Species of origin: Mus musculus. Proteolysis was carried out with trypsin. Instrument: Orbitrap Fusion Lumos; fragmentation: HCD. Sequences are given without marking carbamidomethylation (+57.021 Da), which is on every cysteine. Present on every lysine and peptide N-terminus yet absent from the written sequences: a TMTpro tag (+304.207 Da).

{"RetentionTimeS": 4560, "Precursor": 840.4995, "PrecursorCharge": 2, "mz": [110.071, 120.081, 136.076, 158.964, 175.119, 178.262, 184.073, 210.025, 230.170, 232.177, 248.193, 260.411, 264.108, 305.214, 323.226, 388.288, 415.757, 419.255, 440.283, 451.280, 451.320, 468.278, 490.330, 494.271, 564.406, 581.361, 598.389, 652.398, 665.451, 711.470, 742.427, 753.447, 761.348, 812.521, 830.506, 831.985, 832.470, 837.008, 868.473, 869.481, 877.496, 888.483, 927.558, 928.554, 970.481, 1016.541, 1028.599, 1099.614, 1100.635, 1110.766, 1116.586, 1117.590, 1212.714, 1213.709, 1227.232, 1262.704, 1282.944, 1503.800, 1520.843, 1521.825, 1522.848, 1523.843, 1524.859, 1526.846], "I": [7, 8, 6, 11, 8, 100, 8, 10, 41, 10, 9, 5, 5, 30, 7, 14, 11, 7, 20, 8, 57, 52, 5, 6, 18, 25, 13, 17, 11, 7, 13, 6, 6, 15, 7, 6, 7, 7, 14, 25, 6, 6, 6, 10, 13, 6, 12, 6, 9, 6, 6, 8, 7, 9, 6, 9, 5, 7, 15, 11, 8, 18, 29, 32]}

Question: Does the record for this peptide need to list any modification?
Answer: None to report.

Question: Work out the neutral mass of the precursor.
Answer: Mass (neutral) 1678.984 Da, computed as (m/z − 1.00728) × 2.

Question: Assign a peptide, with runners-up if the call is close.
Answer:
1. YIATDFTLK (99%)

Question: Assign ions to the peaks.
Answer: 120.081 -> immonium F; 136.076 -> immonium Y; 305.214 -> cleaved tag; 440.283 -> a1; 451.320 -> y1; 468.278 -> b1; 564.406 -> y2; 581.361 -> b2; 652.398 -> b3; 665.451 -> y3; 753.447 -> b4; 812.521 -> y4; 831.985 -> precursor-NH3++; 868.473 -> b5; 1028.599 -> y6; 1116.586 -> b7; 1117.590 -> b7 iso1; 1212.714 -> y8; 1213.709 -> y8 iso1

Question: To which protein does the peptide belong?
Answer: Nardilysin (Nrdc, Q8BHG1), residues 673 to 681.